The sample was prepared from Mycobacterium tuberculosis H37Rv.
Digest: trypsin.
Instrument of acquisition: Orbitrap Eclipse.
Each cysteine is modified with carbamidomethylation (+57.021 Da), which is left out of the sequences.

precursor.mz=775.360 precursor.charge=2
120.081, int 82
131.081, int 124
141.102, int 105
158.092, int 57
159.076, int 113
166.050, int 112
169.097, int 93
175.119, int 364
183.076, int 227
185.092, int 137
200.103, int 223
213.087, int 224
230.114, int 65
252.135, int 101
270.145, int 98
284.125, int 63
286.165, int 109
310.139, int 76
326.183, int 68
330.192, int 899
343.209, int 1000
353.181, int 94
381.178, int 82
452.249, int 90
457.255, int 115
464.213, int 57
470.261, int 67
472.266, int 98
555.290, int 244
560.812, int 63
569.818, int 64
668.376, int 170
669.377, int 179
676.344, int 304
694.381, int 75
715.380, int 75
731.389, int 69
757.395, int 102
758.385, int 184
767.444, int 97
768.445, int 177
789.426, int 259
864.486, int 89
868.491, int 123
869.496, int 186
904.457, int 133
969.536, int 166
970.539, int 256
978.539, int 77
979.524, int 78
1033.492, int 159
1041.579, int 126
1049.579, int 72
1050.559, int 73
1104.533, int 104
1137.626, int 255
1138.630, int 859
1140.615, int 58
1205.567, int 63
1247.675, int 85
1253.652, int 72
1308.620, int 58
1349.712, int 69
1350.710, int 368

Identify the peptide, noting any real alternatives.
SAADTAEDLPEQFR
Certainty: high, 99%

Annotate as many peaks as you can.
* 120.081 = imm F
* 131.081 = a2
* 158.092 = y1-NH3
* 159.076 = b2
* 175.119 = y1
* 230.114 = b3
* 676.344 = y5
* 789.426 = y6
* 904.457 = y7
* 1033.492 = y8
* 1104.533 = y9
* 1205.567 = y10
Apparently also in the isolation window: AQPDPATTVLPDPAR/2 at m/z 774.91, with b2 200.103, y3 343.209, y5 555.290, y6 668.376, y7 767.444, y8 868.491, y9 969.536, y11 1137.626, y13 1349.712